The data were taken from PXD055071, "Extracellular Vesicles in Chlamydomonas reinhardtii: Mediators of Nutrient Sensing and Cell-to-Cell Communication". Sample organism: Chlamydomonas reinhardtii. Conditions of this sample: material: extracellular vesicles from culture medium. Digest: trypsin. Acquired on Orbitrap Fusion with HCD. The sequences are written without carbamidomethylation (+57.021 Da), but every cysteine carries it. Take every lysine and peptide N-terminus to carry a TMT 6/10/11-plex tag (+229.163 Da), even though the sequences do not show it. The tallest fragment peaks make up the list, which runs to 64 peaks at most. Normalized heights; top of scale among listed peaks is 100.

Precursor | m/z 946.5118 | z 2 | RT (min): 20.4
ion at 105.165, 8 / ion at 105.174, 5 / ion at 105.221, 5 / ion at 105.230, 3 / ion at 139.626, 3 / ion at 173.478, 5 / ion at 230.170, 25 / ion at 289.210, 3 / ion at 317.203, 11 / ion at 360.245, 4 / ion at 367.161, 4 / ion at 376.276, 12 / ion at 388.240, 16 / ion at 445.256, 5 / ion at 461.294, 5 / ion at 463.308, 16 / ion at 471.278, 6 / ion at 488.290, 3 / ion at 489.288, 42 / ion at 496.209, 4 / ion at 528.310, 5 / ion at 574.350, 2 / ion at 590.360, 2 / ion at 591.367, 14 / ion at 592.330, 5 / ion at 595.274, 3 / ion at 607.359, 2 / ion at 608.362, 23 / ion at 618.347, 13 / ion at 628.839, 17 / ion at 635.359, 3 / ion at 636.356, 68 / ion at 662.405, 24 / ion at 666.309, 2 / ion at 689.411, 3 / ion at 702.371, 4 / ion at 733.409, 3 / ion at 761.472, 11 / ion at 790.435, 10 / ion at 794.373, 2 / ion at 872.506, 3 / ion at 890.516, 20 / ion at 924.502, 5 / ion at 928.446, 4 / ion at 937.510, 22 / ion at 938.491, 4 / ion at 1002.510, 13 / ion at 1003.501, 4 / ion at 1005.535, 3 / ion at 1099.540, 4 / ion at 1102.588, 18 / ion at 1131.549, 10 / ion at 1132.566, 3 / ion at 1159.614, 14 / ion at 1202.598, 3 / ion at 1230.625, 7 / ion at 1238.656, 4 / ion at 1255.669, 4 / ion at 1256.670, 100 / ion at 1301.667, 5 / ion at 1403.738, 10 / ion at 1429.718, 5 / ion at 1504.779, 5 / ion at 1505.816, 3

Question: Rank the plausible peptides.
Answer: {"SATFPGPDEVAQSK": 0.99}

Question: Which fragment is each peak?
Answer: 1256.67 [y10+]; 636.36 [b4+]; 489.29 [b3+]; 230.17 [intact tag]; 662.41 [y4+]; 608.36 [a4+]; 937.51 [prec-H2O++]; 890.52 [y6+]; 1102.59 [y8+]; 628.84 [y10++]; 388.24 [b2+]; 463.31 [y2+]; 1159.61 [y9+]; 591.37 [y3+]; 1002.51 [b8+]; 618.35 [b4-H2O+]; 376.28 [y1+]; 317.20 [b1+]; 761.47 [y5+]; 1403.74 [y11+]; 790.44 [b6+]; 1131.55 [b9+]; 1230.63 [b10+]; 471.28 [b3-H2O+]; 1301.67 [b11+]; 461.29 [a3+]; 1504.78 [y12+]; 1429.72 [b12+]; 702.37 [y11++]; 360.25 [a2+]; 1238.66 [y10-H2O+]; 367.16 [internal PGPD]; 733.41 [b5+]; 289.21 [a1+]; 1005.54 [y7+]; 595.27 [internal PGPDEV]; 872.51 [y6-H2O+]

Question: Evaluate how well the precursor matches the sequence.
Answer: Taking 946.5119 as the calculated m/z, the error equals -0.1 ppm.

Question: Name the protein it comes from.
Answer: Uncharacterized protein (CHLRE_17g708350v5, A8IR86), residues 296 to 309.